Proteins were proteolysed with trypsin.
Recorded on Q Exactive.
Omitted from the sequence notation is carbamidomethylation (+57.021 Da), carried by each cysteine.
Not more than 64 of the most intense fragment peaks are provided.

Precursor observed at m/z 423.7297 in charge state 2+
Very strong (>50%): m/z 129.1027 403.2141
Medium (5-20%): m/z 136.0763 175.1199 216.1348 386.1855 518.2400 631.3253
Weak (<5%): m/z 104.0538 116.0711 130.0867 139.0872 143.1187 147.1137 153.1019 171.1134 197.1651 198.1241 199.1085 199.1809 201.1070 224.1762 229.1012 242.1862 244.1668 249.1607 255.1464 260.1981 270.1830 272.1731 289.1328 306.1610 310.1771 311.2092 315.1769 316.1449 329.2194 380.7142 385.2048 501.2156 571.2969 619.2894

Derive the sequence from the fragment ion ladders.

A precursor at m/z 423.7297 with charge 2+ means a neutral mass of 845.445 Da.

Beginning at water plus a proton (19.018), read the y ions from the C-terminus:
y1 175.1199: +156.1021 = R
y2 306.1610: +131.0411 = M
y3 403.2141: +97.0531 = P
y4 518.2400: +115.0259 = D
y5 631.3253: +113.0853 = L/I
Step from the last y ion to MH+: 215.13 = possibly K + S

b ladder from the N-terminus, baseline proton = 1.007:
b2 216.1348: +215.1275 = possibly K + S
b3 329.2194: +113.0846 = L/I

These singly charged ions give only part of the sequence: [gap 215.1275]LDPMR. L is written for L/I.

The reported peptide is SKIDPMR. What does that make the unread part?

The gap of 215.1275 is SK, calculated 215.127.
Whole peptide: calculated 845.443 Da, measured 845.445.

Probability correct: 99%
Explained peaks:
403.2141,y3
175.1199,y1
631.3253,y5
216.1348,b2
518.2400,y4
386.1855,y3-NH3
198.1241,b2-H2O
385.2048,y3-H2O
201.1070,internal-PM-CO
289.1328,y2-NH3
242.1862,internal-KI
199.1085,b2-NH3
329.2194,b3
311.2092,b3-H2O
229.1012,internal-PM
501.2156,y4-NH3
104.0538,imm M
306.1610,y2